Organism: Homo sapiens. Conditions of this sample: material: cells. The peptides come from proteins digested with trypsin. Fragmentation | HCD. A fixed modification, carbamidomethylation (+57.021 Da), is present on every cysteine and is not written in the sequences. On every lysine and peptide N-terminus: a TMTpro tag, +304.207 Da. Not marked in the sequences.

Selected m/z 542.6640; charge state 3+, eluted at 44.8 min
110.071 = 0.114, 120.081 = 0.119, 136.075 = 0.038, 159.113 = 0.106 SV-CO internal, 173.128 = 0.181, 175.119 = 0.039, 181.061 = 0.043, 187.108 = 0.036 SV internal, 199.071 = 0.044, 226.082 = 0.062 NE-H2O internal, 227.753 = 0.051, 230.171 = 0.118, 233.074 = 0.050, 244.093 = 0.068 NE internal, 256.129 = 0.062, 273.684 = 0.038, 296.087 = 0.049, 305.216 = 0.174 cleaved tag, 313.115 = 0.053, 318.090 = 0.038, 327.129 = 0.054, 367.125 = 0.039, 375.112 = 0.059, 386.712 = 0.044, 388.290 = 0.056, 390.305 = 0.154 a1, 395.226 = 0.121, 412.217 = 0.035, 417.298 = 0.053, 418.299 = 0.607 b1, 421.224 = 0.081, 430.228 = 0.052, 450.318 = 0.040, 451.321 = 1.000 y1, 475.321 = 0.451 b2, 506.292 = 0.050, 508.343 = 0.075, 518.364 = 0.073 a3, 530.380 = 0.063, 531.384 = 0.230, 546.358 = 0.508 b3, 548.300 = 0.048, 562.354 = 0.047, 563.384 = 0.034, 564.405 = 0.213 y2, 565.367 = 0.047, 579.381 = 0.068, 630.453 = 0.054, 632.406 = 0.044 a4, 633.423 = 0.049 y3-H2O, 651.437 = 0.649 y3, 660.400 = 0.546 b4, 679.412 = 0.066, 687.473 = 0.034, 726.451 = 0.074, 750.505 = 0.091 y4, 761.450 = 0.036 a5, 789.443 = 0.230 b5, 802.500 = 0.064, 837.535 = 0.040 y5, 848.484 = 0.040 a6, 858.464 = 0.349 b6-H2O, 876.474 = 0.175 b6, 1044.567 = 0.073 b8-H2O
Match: IGANESVSLK
Certainty: very high
Other contenders: n/a
Chemical formula: C59[13C]14H126N14[15N]4O22 | Monoisotopic mass: 1624.9645 Da | Error: +3.5 ppm | Share of listed intensity explained: 69% | Backbone bonds with an ion: 9 of 9 | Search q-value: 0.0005 | Cleavage: one end was not made by the enzyme | Stretches of unproven order: none